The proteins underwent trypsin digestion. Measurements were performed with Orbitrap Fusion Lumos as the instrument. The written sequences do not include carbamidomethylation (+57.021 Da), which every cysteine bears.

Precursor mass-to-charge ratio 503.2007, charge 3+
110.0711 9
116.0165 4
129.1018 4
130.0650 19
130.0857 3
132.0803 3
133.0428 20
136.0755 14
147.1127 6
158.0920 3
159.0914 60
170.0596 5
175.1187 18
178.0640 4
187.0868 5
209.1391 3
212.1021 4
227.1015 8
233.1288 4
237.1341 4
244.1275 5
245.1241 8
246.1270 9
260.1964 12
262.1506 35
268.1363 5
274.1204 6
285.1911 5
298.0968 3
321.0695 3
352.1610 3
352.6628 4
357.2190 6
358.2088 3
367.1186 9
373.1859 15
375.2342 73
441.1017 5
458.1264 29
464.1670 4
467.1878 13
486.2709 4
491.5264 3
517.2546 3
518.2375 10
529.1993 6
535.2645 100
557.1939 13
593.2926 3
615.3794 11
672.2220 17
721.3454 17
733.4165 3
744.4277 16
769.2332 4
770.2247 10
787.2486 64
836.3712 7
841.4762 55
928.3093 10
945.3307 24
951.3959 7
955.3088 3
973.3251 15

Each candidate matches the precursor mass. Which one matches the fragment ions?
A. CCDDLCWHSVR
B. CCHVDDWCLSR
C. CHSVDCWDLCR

Answer: B
Ion types: b and y; matched: 2 for A, 14 for B and 3 for C.

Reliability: near certain, 99%
Ion assignments:
y4 535.26
y3 375.23
b6 787.25
imm. W 159.09
y2 262.15
b3 458.13
a7 945.33
a1 133.04
y1 175.12
b5 672.22
y5 721.35
b7 973.33
int HVDD 467.19
b4 557.19
y4-NH3 518.24
int CL-CO 246.13
imm. H 110.07
y2-NH3 245.12
y7 951.40
y6 836.37
int CL 274.12
a4 529.20
y4 2+ 268.14
b6-H2O 769.23
int HV 237.13
y5-NH3 2+ 352.66
b2 321.07
int CH 298.10
y4-H2O 517.25
y3-NH3 358.21
b7-H2O 955.31
int HVD 352.16
y1-NH3 158.09
int HV-CO 209.14